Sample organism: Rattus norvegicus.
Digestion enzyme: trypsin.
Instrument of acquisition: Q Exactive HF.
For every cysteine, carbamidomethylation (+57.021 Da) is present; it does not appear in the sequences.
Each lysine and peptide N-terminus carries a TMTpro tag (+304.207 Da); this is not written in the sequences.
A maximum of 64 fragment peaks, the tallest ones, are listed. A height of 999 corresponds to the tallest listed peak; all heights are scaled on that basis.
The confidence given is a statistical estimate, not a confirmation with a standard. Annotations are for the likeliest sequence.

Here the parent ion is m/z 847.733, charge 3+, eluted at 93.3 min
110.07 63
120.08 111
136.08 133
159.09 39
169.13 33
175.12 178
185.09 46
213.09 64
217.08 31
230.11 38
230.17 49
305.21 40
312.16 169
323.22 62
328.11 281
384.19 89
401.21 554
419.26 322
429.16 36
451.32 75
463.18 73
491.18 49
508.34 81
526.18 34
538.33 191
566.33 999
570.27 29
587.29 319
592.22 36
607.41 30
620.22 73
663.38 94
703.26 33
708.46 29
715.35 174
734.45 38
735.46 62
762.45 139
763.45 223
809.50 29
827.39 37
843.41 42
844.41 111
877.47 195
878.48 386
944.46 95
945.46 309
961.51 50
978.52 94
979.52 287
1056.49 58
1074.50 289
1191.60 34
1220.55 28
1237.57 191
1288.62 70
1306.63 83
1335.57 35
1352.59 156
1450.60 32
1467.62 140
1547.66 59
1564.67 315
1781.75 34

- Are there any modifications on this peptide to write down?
  No, none.

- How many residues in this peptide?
  The peptide is 18 residues long.

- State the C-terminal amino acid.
  R (arginine).

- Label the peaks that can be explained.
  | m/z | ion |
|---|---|
| 175.12 | y1 +R |
| 401.21 | y3 +PE |
| 587.29 | y4 +W |
| 715.35 | y5 +Q |
| 843.41 | y6 +Q |
| 944.46 | y7 +T |
| 419.26 | b1 +N |
| 566.33 | b2 +F |
| 663.38 | b3 +P |
| 762.45 | b4 +V |
| 877.47 | b5 +D |
| 978.52 | b6 +T |
| 384.19 | y3-NH3 |
| 570.27 | y4-NH3 |
| 538.33 | a2 |
| 734.45 | a4 |
| 185.09 | int. PD-CO |
| 213.09 | int. PD |
| 217.08 | int. DT |
| 230.11 | int. TQ |
| 312.16 | int. PVD |
| 328.11 | int. PDD |
| 429.16 | int. DTPD |
| 491.18 | int. PDDY |
| 620.22 | int. PDDYE |
| 120.08 | F immonium |
| 136.08 | Y immonium |
| 159.09 | W immonium |
| 305.21 | tag ion |

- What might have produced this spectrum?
  NFPVDTPDDYETQQWPER - almost certain, 99%

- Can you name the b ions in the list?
  b1, b2, b3, b4, b5 and b6.

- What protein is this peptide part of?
  Secretogranin-2 (Scg2, P10362), residues 144 to 161.

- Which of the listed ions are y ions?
  y1, y3, y4, y5, y6 and y7.

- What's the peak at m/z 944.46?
  The peak at m/z 944.46 is assigned to y7, which represents the last 7 residues (TQQWPER), charge 1+.